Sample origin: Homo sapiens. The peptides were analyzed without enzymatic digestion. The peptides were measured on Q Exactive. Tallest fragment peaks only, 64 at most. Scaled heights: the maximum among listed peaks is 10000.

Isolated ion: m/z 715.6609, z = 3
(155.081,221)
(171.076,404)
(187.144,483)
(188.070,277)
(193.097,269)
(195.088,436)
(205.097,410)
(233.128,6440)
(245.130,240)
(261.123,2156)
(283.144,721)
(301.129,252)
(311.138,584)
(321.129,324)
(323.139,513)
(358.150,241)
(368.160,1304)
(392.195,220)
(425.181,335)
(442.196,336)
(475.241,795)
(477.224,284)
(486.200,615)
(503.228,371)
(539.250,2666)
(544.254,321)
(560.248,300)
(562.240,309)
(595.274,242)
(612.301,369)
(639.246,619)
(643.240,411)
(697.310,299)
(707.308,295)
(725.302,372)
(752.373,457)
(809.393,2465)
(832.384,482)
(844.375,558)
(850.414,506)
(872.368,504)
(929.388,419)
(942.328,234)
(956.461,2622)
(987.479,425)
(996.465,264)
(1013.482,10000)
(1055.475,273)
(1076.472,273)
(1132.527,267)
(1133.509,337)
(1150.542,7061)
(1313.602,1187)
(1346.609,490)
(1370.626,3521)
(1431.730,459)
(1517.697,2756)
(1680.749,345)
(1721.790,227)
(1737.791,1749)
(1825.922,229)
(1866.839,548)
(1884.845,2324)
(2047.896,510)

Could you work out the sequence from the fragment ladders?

The 3+ precursor ion, m/z 715.6609, has neutral mass 2143.961 Da.

y series, C-terminal end first, starting from the mass of water plus a proton (19.018):
y(n) 442.196: +423.178 = a gap that this step does not resolve
y(n) 539.250: +97.054 = P
y(n) 752.373: +213.123 = a mass that would fit G + R, or N + V
y(n) 809.393: +57.020 = G
y(n) 956.461: +147.068 = F
y(n) 1013.482: +57.021 = G
y(n) 1150.542: +137.060 = H
y(n) 1313.602: +163.060 = Y
y(n) 1370.626: +57.024 = G
y(n) 1517.697: +147.071 = F
y(n) 1680.749: +163.052 = Y
y(n) 1884.845: +204.096 = a mass that would fit F + G
y(n) 2047.896: +163.051 = Y
MH+ - last y ion: 97.07 = P

Together the steps give PY{204.096}YFGYHGFG{213.123}P{423.178}, with each open stretch written as its mass.

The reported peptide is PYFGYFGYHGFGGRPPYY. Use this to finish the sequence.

204.096: FG, 204.090 by calculation
213.123: GR, 213.123 by calculation
423.178: PYY, 423.179 by calculation
Total: 2143.958 Da calculated, 2143.961 Da from the precursor.

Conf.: 0.99
Peaks accounted for:
ion	m/z
y3	442.20
y4	539.25
y6	752.37
y7	809.39
y8	956.46
y9	1013.48
y10	1150.54
y11	1313.60
y12	1370.63
y13	1517.70
y14	1680.75
y15	1737.79
y16	1884.85
y17	2047.90
b2	261.12
y9-17	996.47
y10-17	1133.51
a2	233.13
int HG	195.09
int FG	205.10
int YF-28	283.14
int YH	301.13
int YF	311.14
int GYH	358.15
int YFG	368.16
int GYFG	425.18